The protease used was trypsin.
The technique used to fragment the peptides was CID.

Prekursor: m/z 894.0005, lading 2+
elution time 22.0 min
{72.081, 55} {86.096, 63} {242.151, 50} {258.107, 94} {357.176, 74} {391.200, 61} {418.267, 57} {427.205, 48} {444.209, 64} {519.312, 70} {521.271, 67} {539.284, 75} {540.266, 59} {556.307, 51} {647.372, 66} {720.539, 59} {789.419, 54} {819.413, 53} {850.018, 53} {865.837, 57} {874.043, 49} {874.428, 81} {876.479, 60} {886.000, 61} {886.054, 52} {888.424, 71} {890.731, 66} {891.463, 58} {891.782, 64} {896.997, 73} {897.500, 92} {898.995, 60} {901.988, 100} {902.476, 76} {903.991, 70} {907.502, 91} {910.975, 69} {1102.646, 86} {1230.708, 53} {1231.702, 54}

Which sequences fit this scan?
EQVSLQTQILQTASLK
Conf.: confident

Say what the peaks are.
* 418.27 = y4
* 519.31 = y5
* 647.37 = y6
* 1102.65 = y10
* 1230.71 = y11
* 258.11 = b2
* 357.18 = b3
* 444.21 = b4
* 539.28 = b5-H2O
* 540.27 = b5-NH3
* 72.08 = immonium V
* 86.10 = immonium L/I
* 1231.70 = y11+i

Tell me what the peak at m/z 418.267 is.
The peak at m/z 418.267 belongs to y4, i.e. the last 4 residues (ASLK), charge 1+.

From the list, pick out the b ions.
b2, b3 and b4.